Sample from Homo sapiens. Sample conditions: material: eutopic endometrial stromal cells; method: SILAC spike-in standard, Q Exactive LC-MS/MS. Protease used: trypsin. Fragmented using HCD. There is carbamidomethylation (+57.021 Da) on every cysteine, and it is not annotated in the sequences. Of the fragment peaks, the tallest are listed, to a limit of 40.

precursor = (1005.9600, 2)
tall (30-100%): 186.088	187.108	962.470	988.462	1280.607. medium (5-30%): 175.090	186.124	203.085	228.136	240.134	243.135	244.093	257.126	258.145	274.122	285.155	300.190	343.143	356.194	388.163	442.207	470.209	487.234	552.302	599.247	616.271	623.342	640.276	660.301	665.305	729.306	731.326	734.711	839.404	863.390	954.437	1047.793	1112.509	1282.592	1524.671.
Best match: MAANVENPASADSEAYIEK with an M+1 precursor
Conf.: leaning
Alternatives: MAANVEN(deam)PASADSEAYIEK (doubtful)
Either deamidation, or the instrument picked a heavier isotope.
Source protein: Kinesin-like protein KIF13B (KIF13B, Q9NQT8); Location: 1324-1342
Fragment annotation (best match): 175.09 is a2 | 203.09 is b2 | 257.13 is AAN internal | 258.15 is y2-H2O | 274.12 is b3 | 285.16 is ANV internal | 356.19 is AANV internal | 388.16 is b4 | 470.21 is b5-NH3 | 487.23 is b5 | 552.30 is y4 | 599.25 is b6-NH3 | 616.27 is b6 | 623.34 is y5 | 839.40 is y7 | 954.44 is y8 | 1112.51 is y10 | 1280.61 is y12